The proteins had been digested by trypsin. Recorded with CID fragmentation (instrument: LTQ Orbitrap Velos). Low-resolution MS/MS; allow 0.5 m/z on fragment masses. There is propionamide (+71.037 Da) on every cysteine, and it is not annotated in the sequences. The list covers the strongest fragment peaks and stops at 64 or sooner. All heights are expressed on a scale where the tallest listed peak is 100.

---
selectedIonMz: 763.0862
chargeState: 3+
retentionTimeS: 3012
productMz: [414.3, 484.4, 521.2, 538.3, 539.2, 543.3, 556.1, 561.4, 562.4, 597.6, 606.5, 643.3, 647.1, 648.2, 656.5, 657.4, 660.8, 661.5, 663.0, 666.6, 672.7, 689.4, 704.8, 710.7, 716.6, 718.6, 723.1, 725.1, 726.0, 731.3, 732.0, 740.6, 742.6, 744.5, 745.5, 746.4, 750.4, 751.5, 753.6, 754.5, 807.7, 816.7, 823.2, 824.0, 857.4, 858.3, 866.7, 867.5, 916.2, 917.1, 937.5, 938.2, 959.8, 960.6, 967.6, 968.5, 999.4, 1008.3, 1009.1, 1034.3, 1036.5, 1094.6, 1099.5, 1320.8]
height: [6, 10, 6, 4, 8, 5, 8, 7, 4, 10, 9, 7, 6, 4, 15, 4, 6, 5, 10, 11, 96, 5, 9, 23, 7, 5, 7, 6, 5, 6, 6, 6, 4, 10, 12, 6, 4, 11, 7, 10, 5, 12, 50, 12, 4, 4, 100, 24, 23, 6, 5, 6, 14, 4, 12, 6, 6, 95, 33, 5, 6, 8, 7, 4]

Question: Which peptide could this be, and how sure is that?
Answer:
1. TGNPSVSPVRVPEPTLLEPAAR (confidence 99%)

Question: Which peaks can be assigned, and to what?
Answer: 414.3: y4; 543.3: y5; 656.5: y6; 967.6: y9; 484.4: y9 2+; 597.6: y11 2+; 647.1: y12 2+; 725.1: y13 2+; 823.2: y15 2+; 866.7: y16 2+; 916.2: y17 2+; 959.8: y18 2+; 1008.3: y19 2+; 672.7: y19 3+; 710.7: y20 3+; 556.1: b6; 643.3: b7; 1094.6: b11; 1320.8: b13; 816.7: b16 2+; 937.5: b18 2+; 538.3: b6-H2O; 657.4: y6 M+1; 968.5: y9 M+1

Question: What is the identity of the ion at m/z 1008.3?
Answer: m/z 1008.3 is identified as y19 2+, representing the last 19 residues (PSVSPVRVPEPTLLEPAAR), charge 2+.

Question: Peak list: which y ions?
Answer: y4, y5, y6, y9, y11, y12, y13, y15, y16, y17, y18, y19 and y20.

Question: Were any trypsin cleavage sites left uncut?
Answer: The sequence shows 1: after R10.